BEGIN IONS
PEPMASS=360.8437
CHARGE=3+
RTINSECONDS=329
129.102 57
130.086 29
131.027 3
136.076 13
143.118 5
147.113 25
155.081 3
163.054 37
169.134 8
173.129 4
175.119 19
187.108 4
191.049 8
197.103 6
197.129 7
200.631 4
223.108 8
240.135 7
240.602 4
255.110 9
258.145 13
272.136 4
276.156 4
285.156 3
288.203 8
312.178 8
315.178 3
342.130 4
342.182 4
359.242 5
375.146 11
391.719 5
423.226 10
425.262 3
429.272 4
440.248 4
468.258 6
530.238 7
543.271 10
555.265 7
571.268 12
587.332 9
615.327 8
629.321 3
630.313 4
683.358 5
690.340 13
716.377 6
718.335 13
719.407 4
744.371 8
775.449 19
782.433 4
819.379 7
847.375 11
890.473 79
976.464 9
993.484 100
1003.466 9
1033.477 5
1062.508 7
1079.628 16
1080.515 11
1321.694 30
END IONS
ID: SCDRPVFEK
Assignment confidence: 0.99
Modified residues: none | Formula: C46H73N13O15S | Precursor error: +2.1 ppm | Bond coverage: 6 of 8 | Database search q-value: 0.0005 | Neutral mass: 1079.509 Da
Matched peaks:
147.113  y_1
276.156  y_2
423.226  y_3
775.449  y_6
890.473  y_7
993.484  y_8
191.049  b_2
129.102  y_1-H2O
130.086  y_1-NH3
258.145  y_2-H2O
976.464  y_8-NH3
163.054  a_2
1080.515  parent
169.134  internal PV-CO
197.129  internal PV
272.136  internal DR
375.146  internal CDR
468.258  internal DRPV

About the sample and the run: Proteins were digested with trypsin. MS instrument: Q Exactive.